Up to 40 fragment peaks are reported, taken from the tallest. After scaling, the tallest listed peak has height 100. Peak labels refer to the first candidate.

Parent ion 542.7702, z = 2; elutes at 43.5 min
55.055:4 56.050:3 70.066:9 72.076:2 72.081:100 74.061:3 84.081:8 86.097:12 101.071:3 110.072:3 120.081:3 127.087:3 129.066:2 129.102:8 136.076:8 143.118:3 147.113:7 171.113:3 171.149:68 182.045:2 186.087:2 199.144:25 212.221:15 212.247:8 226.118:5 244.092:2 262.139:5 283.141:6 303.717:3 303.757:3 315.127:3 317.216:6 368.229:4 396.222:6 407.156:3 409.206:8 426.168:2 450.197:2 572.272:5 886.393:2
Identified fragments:
  147.113 y1 +K
  262.139 y2 +D
  409.206 y3 +F
  572.272 y4 +Y
  886.393 y8
  199.144 b2 +VV
  129.102 y1-H2O
  171.149 a2
  101.071 int. AG-CO
  129.066 int. AG
  143.118 int. VA-CO
  171.113 int. VA
  186.087 int. AGG
  244.092 int. GGE
  315.127 int. AGGE
  407.156 int. GGEY
  426.168 int. YFD
  72.081 Imm-V
  84.081 Imm-K-NH3
  120.081 Imm-F
  136.076 Imm-Y
Proposed peptide: VVAGGEYFDK
Probability correct: 0.99
Other contenders: n/a
Formula: C50H73N11O16
Calculated mass: 1083.5237 Da
Error: +2.0 ppm
Bond coverage: 5 of 9
Protein's organism: Fructobacillus tropaeoli

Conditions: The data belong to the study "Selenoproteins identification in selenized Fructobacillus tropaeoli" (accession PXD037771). The sample originates from Fructobacillus tropaeoli. Sample conditions: strain: CRL 2034; material: cell-free extract; medium: MRSf; time: 24 h growth; extract: size-exclusion chromatography selenium peak fraction, trypsin digest. The enzyme used for digestion was trypsin. Acquisition: HCD on Q Exactive HF.